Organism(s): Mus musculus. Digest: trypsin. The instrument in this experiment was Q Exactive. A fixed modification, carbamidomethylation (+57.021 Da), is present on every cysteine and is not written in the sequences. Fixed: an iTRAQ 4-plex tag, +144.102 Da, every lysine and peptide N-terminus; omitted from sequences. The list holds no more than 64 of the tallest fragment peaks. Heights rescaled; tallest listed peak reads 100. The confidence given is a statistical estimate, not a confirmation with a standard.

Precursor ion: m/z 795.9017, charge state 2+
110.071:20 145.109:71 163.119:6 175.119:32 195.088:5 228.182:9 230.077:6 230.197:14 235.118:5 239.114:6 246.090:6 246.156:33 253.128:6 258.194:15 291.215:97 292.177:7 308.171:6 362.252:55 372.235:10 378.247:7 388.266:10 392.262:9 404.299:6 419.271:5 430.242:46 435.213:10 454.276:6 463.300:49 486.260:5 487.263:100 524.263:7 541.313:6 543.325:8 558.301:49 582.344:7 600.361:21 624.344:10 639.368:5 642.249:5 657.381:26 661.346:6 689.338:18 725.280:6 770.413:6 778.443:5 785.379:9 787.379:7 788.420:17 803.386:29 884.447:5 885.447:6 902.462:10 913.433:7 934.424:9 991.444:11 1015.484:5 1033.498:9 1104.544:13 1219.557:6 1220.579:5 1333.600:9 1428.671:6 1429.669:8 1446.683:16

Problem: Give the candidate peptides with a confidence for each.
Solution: INDAMNMGHTAK
Posterior probability: 99%

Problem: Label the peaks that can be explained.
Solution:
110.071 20 imm H
145.109 71 cleaved tag
163.119 6 ?
175.119 32 ?
195.088 5 internal GH
228.182 9 ?
230.077 6 internal ND
230.197 14 a1
235.118 5 ?
239.114 6 internal HT
246.090 6 internal MN
246.156 33 ?
253.128 6 ?
258.194 15 b1
291.215 97 y1
292.177 7 ?
308.171 6 ?
362.252 55 y2
372.235 10 b2
378.247 7 ?
388.266 10 ?
392.262 9 ?
404.299 6 ?
419.271 5 ?
430.242 46 ?
435.213 10 ?
454.276 6 ?
463.300 49 y3
486.260 5 ?
487.263 100 b3
524.263 7 ?
541.313 6 ?
543.325 8 ?
558.301 49 b4
582.344 7 y4-H2O
600.361 21 y4
624.344 10 ?
639.368 5 y5-H2O
642.249 5 ?
657.381 26 y5
661.346 6 a5
689.338 18 b5
725.280 6 ?
770.413 6 y6-H2O
778.443 5 ?
785.379 9 b6-H2O
787.379 7 parent-NH3++
788.420 17 y6
803.386 29 b6
884.447 5 y7-H2O
885.447 6 y7-NH3
902.462 10 y7
913.433 7 ?
934.424 9 b7
991.444 11 b8
1015.484 5 y8-H2O
1033.498 9 y8
1104.544 13 y9
1219.557 6 y10
1220.579 5 ?
1333.600 9 y11
1428.671 6 ?
1429.669 8 ?
1446.683 16 ?

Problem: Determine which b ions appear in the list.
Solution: b1, b2, b3, b4, b5, b6, b7 and b8.

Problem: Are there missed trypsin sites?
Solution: No missed sites.